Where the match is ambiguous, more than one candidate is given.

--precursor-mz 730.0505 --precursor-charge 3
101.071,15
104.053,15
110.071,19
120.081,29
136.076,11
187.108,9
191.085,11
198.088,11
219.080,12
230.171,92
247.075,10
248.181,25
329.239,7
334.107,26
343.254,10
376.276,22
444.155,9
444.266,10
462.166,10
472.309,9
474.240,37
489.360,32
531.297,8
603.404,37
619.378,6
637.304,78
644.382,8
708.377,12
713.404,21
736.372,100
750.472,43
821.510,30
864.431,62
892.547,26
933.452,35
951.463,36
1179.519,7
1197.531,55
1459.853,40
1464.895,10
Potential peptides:
- [TMT6plex]-EDYVQSMDVAAFNK[TMT6plex]I (99%)
Chemical formula: C92[13C]8H156N20[15N]2O30S; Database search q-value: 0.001; Observed mass: 2187.130 Da; Order not fixed by the main ion series: E1-D2, M7-D8, K14-I15
Fragment matches: 101.071 [immonium Q], 104.053 [immonium M], 120.081 [immonium F], 136.076 [immonium Y], 191.085 [int. SM-CO], 219.080 [int. SM], 230.171 [whole tag], 247.075 [int. MD], 334.107 [int. SMD], 462.166 [int. QSMD], 472.309 [int. NK[TMT6plex]], 474.240 [b2+], 489.360 [y2+], 603.404 [y3+], 619.378 [int. FNK[TMT6plex]], 637.304 [b3+], 708.377 [a4+], 736.372 [b4+], 750.472 [y4+], 821.510 [y5+], 864.431 [b5+], 892.547 [y6+], 933.452 [b6-H2O+], 951.463 [b6+], 1179.519 [b8-H2O+], 1197.531 [b8+]

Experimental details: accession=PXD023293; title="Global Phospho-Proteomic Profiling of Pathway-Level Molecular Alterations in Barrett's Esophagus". Sample from Homo sapiens. The sample: material: esophageal biopsy; multiplexed: Barrett's esophagus, paired adjacent normal and non-Barrett's control biopsies. Proteolysis was carried out with trypsin. Analysis was carried out on Q Exactive HF-X. Fragment m/z values are singly charged equivalents where a charge could be assigned, and as recorded otherwise.